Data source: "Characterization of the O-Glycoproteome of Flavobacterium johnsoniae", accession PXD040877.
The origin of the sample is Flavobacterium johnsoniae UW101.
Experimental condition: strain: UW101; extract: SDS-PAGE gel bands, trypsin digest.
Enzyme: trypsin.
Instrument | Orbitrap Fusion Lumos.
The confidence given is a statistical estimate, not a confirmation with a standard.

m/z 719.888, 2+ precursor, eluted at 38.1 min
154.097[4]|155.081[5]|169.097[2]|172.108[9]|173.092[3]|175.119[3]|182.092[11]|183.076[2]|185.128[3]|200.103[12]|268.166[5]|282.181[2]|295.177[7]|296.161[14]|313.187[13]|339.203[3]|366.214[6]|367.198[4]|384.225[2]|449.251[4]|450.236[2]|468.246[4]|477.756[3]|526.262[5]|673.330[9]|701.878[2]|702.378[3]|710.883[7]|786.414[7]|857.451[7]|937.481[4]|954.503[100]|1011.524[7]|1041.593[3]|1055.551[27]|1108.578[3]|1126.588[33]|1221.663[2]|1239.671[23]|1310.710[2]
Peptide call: QALATPALFSYTR
ID confidence: 99%
Modifications: none; Formula: C66H103N17O19; Calculated monoisotopic mass: 1437.7616 Da; Matched intensity: 91%; Measured neutral mass: 1437.761 Da; Specificity: one end was not made by the enzyme; Order not shown by the fragments: S10-T12
Assigned peaks:
ion	m/z
int AT-H2O	155.081
int PA	169.097
a2	172.108
int AT	173.092
y1	175.119
b2-H2O	182.092
b2-NH3	183.076
int AL	185.128
b2	200.103
int PAL	282.181
b3-H2O	295.177
b3-NH3	296.161
b3	313.187
b4-H2O	366.214
b4-NH3	367.198
b4	384.225
b5-NH3	468.246
y8++	477.756
y4	526.262
y5	673.330
parent-H2O++	710.883
y6	786.414
y7	857.451
y8-NH3	937.481
y8	954.503
y9	1055.551
y10-H2O	1108.578
y10	1126.588
y11-H2O	1221.663
y11	1239.671
y12	1310.710